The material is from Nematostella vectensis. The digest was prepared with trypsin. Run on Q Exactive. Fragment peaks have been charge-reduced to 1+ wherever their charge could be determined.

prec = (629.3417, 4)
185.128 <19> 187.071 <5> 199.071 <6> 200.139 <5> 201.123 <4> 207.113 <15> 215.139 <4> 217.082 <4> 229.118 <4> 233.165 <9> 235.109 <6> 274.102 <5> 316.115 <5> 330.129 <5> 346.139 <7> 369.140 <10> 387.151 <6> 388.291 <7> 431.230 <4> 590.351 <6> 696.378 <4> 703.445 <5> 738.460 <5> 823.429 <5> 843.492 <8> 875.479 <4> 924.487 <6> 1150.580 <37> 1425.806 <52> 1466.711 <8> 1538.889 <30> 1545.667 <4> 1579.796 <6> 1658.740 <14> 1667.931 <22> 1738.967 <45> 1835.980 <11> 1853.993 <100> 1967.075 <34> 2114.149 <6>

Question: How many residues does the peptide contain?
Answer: Peptide length = 23 residues.

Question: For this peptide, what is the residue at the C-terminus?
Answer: K = lysine.

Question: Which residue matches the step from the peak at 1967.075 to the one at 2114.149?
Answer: The spacing of 147.074 matches phenylalanine (F), whose residue mass is 147.068.

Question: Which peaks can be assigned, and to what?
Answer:
388.29: y3
590.35: y5
875.48: y8
1425.81: y13
1538.89: y14
1667.93: y15
1738.97: y16
1853.99: y17
1967.08: y18
2114.15: y19
185.13: b2
1835.98: y17-H2O
187.07: int. DA
199.07: int. ES-H2O
201.12: int. SL
207.11: int. SF-CO
217.08: int. ES
229.12: int. ID
235.11: int. SF
316.12: int. DAE

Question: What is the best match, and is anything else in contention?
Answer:
#1 ALESFIDAELPRPSLGDLSDLKK, 0.99

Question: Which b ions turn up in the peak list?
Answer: b2.